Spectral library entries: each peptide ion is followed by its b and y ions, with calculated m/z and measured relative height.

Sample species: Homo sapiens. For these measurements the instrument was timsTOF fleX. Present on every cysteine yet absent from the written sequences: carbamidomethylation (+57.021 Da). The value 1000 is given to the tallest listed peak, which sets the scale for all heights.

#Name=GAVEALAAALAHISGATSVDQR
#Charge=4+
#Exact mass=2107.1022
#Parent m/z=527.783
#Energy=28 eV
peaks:
[418.20,746] = y3+|[517.27,779] = y4+|[585.80,500] = y11++|[604.30,606] = y5+|[748.89,631] = y15++|[796.43,484] = b18++|[867.49,1000] = b10+

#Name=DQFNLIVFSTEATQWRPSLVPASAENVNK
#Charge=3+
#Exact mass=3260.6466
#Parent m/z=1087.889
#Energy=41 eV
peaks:
[244.09,596] = b2+|[391.16,391] = b3+|[505.20,255] = b4+|[618.29,833] = b5+|[663.36,565] = y13++|[731.37,833] = b6+|[741.41,447] = y14++|[761.38,491] = y7+|[830.44,714] = b7+|[834.45,354] = y15++|
[898.48,373] = y16++|[929.47,335] = y9+|[949.00,453] = y17++|[968.98,453] = b16++|[977.51,261] = b8+|[984.52,447] = y18++|[1028.54,168] = y10+|[1064.54,354] = b9+|[1099.56,615] = y20++|[1143.08,491] = y21++|
[1216.61,354] = y22++|[1266.15,391] = y23++|[1294.66,329] = b23++|[1322.69,1000] = y24++|[1325.71,478] = y13+|[1379.23,410] = y25++

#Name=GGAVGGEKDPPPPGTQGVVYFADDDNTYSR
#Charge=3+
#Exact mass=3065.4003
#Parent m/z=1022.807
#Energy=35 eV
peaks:
[285.16,571] = b4+|[608.80,673] = b14++|[723.35,483] = b16++|[751.87,354] = b17++|[771.36,694] = b9+|[801.40,1000] = b18++|[850.93,585] = b19++|[868.42,177] = b10+|[870.36,95] = y7+|[932.47,367] = b20++|
[965.47,408] = b11+|[985.39,313] = y8+|[1006.00,599] = b21++|[1041.52,469] = b22++|[1056.42,143] = y9+|[1156.55,558] = b24++|[1203.49,415] = y10+|[1214.06,469] = b25++|[1216.60,279] = b14+|[1271.08,367] = b26++|
[1366.55,109] = y11+|[1465.62,231] = y12+

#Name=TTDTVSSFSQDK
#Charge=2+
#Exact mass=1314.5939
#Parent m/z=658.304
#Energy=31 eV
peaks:
[203.10,587] = b2+|[318.13,311] = b3+|[390.20,569] = y3+|[419.18,653] = b4+|[477.23,365] = y4+|[518.25,365] = b5+|[605.28,455] = b6+|[624.30,329] = y5+|[711.33,838] = y6+|[798.36,1000] = y7+|
[839.38,455] = b8+|[897.43,749] = y8+|[998.48,293] = y9+|[1054.47,150] = b10+|[1113.51,186] = y10+